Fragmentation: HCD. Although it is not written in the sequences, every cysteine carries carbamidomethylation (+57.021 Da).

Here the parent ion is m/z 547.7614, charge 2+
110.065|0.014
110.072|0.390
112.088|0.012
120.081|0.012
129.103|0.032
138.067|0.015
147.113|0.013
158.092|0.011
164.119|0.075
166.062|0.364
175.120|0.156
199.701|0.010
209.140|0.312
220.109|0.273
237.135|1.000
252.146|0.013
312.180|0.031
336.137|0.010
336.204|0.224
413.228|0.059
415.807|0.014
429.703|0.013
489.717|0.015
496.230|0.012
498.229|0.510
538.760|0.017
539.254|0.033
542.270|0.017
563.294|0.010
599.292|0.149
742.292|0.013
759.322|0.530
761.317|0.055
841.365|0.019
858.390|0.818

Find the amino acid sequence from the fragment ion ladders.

The neutral mass calculated from the precursor m/z 547.7614 and charge 2+ is 1093.508 Da.

y series | from C-terminus | start H2O + H+ (19.018):
y1 175.120: +156.102 = R
y2 312.180: +137.060 = H
y3 413.228: +101.048 = T
y4 542.270: +129.042 = perhaps E
y5 599.292: +57.022 = G
y6 759.322: +160.030 = C(+57.02)
y7 858.390: +99.068 = V
What remains between the final y ion and the whole peptide (MH+)? 236.13 = possibly H + V

b ladder (N-terminus first), start = proton (1.007):
b2 237.135: +236.128 = possibly H + V
b3 336.204: +99.069 = V

Sequence with mass gaps: <gap 236.128>VCG<gap 129.042>THR.

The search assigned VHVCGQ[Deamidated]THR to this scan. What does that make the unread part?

Gap 236.128 -> VH (236.127)
Gap 129.042 -> Q[Deamidated] (129.043)
The peptide's calculated mass is 1093.509 Da.

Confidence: 99%
Peak identities: 110.072 immonium H | 112.088 immonium R-NH3 | 158.092 y1-NH3 | 175.120 y1 | 209.140 a2 | 237.135 b2 | 312.180 y2 | 336.204 b3 | 413.228 y3 | 429.703 y7 2+ | 489.717 y8-NH3 2+ | 498.229 y8 2+ | 538.760 precursor-H2O 2+ | 539.254 precursor-NH3 2+ | 542.270 y4 | 599.292 y5 | 742.292 y6-NH3 | 759.322 y6 | 841.365 y7-NH3 | 858.390 y7